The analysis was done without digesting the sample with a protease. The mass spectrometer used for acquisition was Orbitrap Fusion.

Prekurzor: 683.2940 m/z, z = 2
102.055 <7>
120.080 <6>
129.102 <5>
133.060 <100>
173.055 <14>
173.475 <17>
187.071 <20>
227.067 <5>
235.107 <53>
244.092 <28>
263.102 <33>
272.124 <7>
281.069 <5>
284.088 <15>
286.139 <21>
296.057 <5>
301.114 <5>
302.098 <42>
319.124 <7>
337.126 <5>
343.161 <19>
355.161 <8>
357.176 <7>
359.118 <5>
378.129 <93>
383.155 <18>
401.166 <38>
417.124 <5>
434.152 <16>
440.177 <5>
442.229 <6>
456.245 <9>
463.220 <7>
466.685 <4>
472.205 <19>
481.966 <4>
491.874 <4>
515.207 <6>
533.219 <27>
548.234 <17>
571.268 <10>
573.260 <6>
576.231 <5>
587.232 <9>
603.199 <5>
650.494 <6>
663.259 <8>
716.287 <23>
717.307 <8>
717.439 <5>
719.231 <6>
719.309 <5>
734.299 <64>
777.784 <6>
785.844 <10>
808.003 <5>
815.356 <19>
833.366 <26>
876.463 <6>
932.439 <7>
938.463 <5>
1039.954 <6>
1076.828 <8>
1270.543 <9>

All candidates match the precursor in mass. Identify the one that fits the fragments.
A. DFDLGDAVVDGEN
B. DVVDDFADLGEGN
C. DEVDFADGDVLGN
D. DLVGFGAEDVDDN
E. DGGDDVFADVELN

Option A. Matches among the b and y ions: 11 for A, 2 for B, 1 for C, 1 for D and 2 for E.

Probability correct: 99%
Labelled peaks: 133.060: y1; 319.124: y3; 434.152: y4; 533.219: y5; 263.102: b2; 378.129: b3; 548.234: b5; 663.259: b6; 734.299: b7; 833.366: b8; 932.439: b9; 244.092: y2-H2O; 301.114: y3-H2O; 302.098: y3-NH3; 417.124: y4-NH3; 515.207: y5-H2O; 716.287: b7-H2O; 815.356: b8-H2O; 235.107: a2; 173.055: int(GD); 187.071: int(DA); 272.124: int(VDG); 286.139: int(DLG); 343.161: int(GDAV); 357.176: int(LGDA); 401.166: int(DLGD); 102.055: Imm-E; 120.080: Imm-F